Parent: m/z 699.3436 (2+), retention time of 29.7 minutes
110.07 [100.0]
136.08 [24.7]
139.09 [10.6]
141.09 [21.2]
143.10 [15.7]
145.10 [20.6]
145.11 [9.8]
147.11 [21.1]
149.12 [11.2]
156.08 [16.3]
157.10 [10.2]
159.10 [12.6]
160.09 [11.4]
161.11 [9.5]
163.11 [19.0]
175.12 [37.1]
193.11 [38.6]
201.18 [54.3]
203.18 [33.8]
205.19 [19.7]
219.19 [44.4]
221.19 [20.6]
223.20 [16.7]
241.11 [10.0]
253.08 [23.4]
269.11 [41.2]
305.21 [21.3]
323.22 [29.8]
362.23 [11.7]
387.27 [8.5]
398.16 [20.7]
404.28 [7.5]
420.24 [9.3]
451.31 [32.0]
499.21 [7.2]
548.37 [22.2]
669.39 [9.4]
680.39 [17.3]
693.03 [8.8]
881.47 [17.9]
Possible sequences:
* HMFTPDMSK[iTRAQ8plex]: high, 99%
Modified residues: an iTRAQ 8-plex tag on K9
Molecular formula: C54[13C]7H96N15[15N]O17S2
Calculated monoisotopic mass: 1396.6786 Da
Protein: Putative sodium-and chloride-dependent transporter XTRP3 isoform X2 (C7M84_001203, A0A423TUH2)
Position in protein: 268-276
Species: Penaeus vannamei
Order not fixed by the main ion series: H1-M2, F3-T4, P5-D6, M7-S8
Assignments: 451.31: y1, 669.39: y3, 881.47: y5, 269.11: b2, 398.16: b3-18, 499.21: b4-18, 241.11: a2, 110.07: immonium H

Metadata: The sample analysed here came from Penaeus vannamei. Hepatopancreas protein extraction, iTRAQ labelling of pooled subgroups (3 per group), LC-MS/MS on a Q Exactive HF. Recorded for this sample: material: hepatopancreas; treatment: white spot syndrome virus infection; time: 12 h post infection. Digestion of the proteins employed trypsin. MS used: Q Exactive HF.